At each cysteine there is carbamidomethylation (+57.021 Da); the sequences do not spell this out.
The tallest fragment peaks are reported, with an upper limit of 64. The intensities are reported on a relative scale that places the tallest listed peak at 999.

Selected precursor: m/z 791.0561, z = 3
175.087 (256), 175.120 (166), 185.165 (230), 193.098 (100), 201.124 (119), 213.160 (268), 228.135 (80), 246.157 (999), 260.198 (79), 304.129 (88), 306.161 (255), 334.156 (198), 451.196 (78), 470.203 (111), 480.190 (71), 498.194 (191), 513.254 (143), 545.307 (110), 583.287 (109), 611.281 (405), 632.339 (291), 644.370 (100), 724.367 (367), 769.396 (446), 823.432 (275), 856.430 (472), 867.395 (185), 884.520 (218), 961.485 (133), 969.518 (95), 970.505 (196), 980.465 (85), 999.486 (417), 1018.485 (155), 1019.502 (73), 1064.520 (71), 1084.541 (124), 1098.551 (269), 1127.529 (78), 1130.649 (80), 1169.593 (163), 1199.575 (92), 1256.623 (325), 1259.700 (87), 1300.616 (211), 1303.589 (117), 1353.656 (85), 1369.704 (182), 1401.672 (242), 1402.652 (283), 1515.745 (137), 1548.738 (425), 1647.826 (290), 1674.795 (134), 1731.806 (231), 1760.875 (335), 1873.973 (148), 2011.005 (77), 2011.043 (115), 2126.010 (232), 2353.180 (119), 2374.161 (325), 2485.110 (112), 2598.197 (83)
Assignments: 175.120 (y1), 185.165 (internal LV-CO), 201.124 (internal IS), 213.160 (internal LV), 246.157 (y2), 470.203 (a5), 480.190 (b5-H2O), 498.194 (b5), 545.307 (y5), 583.287 (a6), 611.281 (b6), 632.339 (y6), 724.367 (b7), 769.396 (y7), 823.432 (b8), 856.430 (y8), 969.518 (y9), 970.505 (b9), 1084.541 (y10), 1199.575 (y11), 1300.616 (y12), 1401.672 (y13), 1402.652 (b13), 1515.745 (b14), 1548.738 (y14), 1760.875 (y16), 1873.973 (y17), 2011.005 (b19), 2011.043 (y18), 2126.010 (b20)
Peptide call: SDASHLLVFTTDDISHSALDAR (0.99)
Chemical formula: C101H159N29O37
Monoisotopic mass: 2370.1452 Da
Precursor mass error: +0.5 ppm
Bonds covered: 17 of 21
Neutral mass: 2370.146 Da
Order taken from the database: S1-S4, A18-L19

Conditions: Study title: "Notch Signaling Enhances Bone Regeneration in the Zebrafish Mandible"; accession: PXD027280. This one is from Danio rerio. Recorded for this sample: material: regenerating mandible tissue. Digest: trypsin. Spectrometer: Q Exactive HF. Fragment m/z values are singly charged equivalents where a charge could be assigned, and as recorded otherwise.